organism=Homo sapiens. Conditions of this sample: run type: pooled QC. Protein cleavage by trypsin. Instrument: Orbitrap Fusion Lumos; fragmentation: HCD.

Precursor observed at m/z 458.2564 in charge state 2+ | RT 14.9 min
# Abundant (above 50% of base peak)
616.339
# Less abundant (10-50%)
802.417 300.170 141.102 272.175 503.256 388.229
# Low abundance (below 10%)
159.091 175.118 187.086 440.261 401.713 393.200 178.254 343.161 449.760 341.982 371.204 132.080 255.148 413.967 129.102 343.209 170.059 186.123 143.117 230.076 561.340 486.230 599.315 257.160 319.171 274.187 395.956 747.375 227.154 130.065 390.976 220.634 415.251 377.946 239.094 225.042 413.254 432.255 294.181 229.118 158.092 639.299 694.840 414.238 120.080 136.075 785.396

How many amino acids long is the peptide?
It contains 7 residues.

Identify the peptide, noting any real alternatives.
* IWLDNVR: 99%

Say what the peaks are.
  158.092 y1-NH3
  159.091 imm(W)
  175.118 y1
  229.118 int LD
  230.076 int DN
  257.160 y2-NH3
  272.175 a2
  274.187 y2
  300.170 b2
  343.161 int LDN
  371.204 y3-NH3
  388.229 y3
  393.200 y6-NH3++
  401.713 y6++
  413.254 b3
  486.230 y4-NH3
  503.256 y4
  599.315 y5-NH3
  616.339 y5
  785.396 y6-NH3
  802.417 y6

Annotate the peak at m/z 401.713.
m/z 401.713 is y6++: the last 6 residues (WLDNVR), charge 2+.